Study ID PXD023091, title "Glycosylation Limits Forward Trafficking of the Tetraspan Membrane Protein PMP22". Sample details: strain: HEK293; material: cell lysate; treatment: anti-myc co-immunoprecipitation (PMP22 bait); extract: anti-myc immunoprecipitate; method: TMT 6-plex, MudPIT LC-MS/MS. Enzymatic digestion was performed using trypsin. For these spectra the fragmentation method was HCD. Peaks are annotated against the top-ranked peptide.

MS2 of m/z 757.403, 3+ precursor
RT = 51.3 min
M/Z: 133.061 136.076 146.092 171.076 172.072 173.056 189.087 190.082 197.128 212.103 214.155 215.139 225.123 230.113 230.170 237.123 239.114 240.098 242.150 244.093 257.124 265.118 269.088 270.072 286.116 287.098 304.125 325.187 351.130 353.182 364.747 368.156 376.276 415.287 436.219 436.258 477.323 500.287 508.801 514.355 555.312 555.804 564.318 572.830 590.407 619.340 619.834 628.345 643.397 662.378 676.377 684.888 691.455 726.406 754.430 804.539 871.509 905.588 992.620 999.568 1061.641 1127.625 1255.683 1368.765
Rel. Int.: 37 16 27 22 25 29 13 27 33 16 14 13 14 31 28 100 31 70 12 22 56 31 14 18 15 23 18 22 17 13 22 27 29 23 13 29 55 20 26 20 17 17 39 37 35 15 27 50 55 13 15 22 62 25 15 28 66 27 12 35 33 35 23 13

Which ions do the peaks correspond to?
[(133.061, "y1 +N"), (190.082, "y2 +G"), (304.125, "y3 +N"), (415.287, "b2 +GK(tmt)"), (514.355, "b3 +V"), (643.397, "b4 +E"), (871.509, "b6 +ID"), (436.258, "b6^2"), (999.568, "b7 +Q"), (500.287, "b7^2"), (1127.625, "b8 +Q"), (564.318, "b8^2"), (1255.683, "b9 +Q"), (628.345, "b9^2"), (1368.765, "b10 +L"), (684.888, "b10^2"), (172.072, "y2-18"), (173.056, "y2-17"), (286.116, "y3-18"), (287.098, "y3-17"), (555.312, "b8-18^2"), (555.804, "b8-17^2"), (619.340, "b9-18^2"), (619.834, "b9-17^2"), (676.377, "b10-17^2"), (726.406, "b11-18^2"), (230.170, "tag ion")]

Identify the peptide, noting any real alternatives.
GK(tmt)VEIDQQQLTQQQLNGN (confidence 99%)